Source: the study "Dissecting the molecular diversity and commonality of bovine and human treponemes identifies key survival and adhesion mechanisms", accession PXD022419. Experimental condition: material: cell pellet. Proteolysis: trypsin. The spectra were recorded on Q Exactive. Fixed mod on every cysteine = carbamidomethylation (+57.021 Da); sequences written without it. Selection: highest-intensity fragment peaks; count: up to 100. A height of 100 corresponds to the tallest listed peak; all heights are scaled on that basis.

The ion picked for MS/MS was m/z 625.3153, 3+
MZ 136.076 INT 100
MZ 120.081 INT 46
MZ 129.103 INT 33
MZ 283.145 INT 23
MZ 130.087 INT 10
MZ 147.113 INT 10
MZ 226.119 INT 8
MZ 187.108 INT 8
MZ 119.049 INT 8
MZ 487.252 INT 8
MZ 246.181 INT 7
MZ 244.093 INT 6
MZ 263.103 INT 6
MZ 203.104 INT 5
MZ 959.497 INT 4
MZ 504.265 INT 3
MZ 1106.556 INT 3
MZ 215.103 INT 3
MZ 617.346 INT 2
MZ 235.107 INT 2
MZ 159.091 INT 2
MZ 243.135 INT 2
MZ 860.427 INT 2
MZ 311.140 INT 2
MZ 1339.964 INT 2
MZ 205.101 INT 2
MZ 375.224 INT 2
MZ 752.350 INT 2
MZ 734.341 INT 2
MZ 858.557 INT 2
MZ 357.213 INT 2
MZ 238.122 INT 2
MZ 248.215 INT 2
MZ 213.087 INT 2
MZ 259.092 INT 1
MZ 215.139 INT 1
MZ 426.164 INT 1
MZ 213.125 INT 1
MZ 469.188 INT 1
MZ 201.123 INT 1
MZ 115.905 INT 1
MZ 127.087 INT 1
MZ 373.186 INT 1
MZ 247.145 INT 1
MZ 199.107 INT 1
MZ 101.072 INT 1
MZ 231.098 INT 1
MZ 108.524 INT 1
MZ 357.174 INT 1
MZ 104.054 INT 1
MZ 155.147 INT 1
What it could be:
1) YFDVDKFVDQLEEVK: 0.99
Formula: C87H128N18O28
Theoretical neutral mass: 1872.9145 Da
Bond coverage: 10 of 14
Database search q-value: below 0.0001
Neutral mass: 1872.924 Da
Fragment assignments: 101.07 is imm(Q); 120.08 is imm(F); 129.10 is y1-H2O; 130.09 is y1-NH3; 136.08 is imm(Y); 147.11 is y1; 187.11 is int DV-CO; 215.10 is int DV; 215.14 is int LE-CO; 231.10 is int EE-CO; 235.11 is int FD-CO; 243.14 is int LE; 244.09 is int DQ; 246.18 is y2; 247.15 is int FV; 259.09 is int EE; 263.10 is int FD; 283.15 is a2; 311.14 is b2; 357.17 is int DQL; 357.21 is y3-H2O; 375.22 is y3; 426.16 is b3; 504.27 is y4; 617.35 is y5; 860.43 is y7; 959.50 is y8; 1106.56 is y9